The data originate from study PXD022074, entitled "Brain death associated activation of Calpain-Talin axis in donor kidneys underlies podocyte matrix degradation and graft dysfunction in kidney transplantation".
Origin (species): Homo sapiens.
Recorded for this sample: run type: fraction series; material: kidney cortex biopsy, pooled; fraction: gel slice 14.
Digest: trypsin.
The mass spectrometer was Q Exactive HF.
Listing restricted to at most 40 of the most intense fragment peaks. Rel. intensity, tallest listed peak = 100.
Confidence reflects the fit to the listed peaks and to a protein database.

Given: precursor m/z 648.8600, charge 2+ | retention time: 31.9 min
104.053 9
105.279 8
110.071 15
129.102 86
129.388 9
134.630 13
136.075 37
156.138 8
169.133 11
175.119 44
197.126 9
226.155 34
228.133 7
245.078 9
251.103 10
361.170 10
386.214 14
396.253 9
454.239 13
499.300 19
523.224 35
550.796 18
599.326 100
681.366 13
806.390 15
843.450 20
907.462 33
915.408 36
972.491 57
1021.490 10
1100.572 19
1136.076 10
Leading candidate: VPKENMVLGPGR
P(correct): 0.99
Close rivals: none in contention
PTMs: none
Molecular formula: C56H97N17O16S
Monoisotopic mass: 1295.7020 Da
Error: +2.7 ppm
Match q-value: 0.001
Source protein: Acyl-CoA dehydrogenase family member 10 (ACAD10, Q6JQN1)
Precursor neutral mass: 1295.705 Da
Stretches of unproven order: N5-V7, G9-G11
Peak annotations: 104.053 [M immonium], 169.133 [a2], 175.119 [y1], 197.126 [b2], 226.155 [internal PK], 386.214 [y4], 499.300 [y5], 550.796 [y10(2+)], 599.326 [y11(2+)], 843.450 [y8], 972.491 [y9], 1100.572 [y10]